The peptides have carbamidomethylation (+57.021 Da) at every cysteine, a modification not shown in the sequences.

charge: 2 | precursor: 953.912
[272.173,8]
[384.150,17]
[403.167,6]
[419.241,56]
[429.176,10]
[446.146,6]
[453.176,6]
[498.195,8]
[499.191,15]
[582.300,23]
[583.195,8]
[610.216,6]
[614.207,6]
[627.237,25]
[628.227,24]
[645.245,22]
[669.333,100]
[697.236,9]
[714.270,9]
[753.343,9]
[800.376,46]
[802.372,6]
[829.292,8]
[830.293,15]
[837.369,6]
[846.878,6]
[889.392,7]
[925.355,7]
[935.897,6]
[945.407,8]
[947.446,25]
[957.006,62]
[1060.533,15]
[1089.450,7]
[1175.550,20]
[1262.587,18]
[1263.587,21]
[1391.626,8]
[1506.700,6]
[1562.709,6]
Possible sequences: {"ESQGNESDLFMSYFPR": "confident"}
PTMs: none
Theoretical neutral mass: 1905.8203 Da
Backbone bonds with an ion: 13 of 15
Observed mass: 1905.809 Da
Residues whose order the peaks leave open: S2-Q3, P15-R16
Ions assigned: y2 (272.173), b4-18 (384.150), y3 (419.241), internal QGNE (429.176), b5-18 (498.195), y4 (582.300), b6-18 (627.237), b6-17 (628.227), b6 (645.245), y5 (669.333), b7-18 (714.270), y12^2 (753.343), y6 (800.376), b8-18 (829.292), b8-17 (830.293), y14-17^2 (837.369), y15^2 (889.392), precursor-17^2 (945.407), y7 (947.446), y8 (1060.533), b10-18 (1089.450), y9 (1175.550), y10 (1262.587), y10+i (1263.587), y11 (1391.626), y13 (1562.709)

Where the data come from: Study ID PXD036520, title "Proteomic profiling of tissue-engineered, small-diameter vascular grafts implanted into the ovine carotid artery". Source species: Ovis aries. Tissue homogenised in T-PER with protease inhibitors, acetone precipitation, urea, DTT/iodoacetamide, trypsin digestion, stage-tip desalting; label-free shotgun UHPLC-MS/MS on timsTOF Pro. Cleaved with trypsin. The data come from timsTOF Pro.